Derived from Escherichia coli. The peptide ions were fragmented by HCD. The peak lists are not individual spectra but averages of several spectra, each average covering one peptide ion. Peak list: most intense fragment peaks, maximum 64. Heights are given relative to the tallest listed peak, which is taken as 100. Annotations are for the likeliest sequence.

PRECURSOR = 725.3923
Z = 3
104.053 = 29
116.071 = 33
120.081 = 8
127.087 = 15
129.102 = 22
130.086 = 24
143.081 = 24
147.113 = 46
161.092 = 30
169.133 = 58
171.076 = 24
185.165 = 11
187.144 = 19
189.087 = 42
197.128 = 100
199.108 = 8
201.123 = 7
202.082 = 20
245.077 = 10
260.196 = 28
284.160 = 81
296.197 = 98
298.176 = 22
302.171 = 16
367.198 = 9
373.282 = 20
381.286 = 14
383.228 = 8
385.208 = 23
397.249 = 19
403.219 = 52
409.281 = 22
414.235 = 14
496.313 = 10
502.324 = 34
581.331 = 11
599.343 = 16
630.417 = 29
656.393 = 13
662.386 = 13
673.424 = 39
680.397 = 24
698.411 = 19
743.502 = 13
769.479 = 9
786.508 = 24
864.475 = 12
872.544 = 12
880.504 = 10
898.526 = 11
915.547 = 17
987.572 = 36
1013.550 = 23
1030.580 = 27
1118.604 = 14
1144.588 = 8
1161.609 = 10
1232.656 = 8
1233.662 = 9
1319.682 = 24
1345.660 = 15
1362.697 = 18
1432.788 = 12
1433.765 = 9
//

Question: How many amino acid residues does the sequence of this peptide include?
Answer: 19 residues long.

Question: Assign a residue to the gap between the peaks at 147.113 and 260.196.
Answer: Gap: 113.083 | Match: leucine or isoleucine (L/I) | Residue mass: 113.084

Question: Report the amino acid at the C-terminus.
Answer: It is lysine (K).

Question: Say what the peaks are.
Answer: {"M immonium": 104.05, "y1-H2O": 129.10, "y1-NH3": 130.09, "y1": 147.11, "a2": 161.09, "PV-CO internal": 169.13, "b2-H2O": 171.08, "y3 2+": 187.14, "b2": 189.09, "PV internal": 197.13, "TP internal": 199.11, "IS internal": 201.12, "SN internal": 202.08, "y2": 260.20, "b3-H2O": 284.16, "PVV internal": 296.20, "TPV internal": 298.18, "b3": 302.17, "y3": 373.28, "b4-H2O": 385.21, "TPVV internal": 397.25, "b4": 403.22, "PVVI internal": 409.28, "VISN internal": 414.24, "PVVIS internal": 496.31, "y4": 502.32, "b6-H2O": 581.33, "b6": 599.34, "y5": 630.42, "b7-H2O": 680.40, "b7": 698.41, "y6": 743.50, "b9": 898.53, "y8-H2O": 1013.55, "y9-H2O": 1144.59, "y11-H2O": 1345.66}

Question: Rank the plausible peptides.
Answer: STLTPVVISNMDE[Carboxy]IKELIK
Confidence: very high, 99%
Other possibilities: none

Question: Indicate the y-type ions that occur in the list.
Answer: y1, y2, y3, y4, y5 and y6.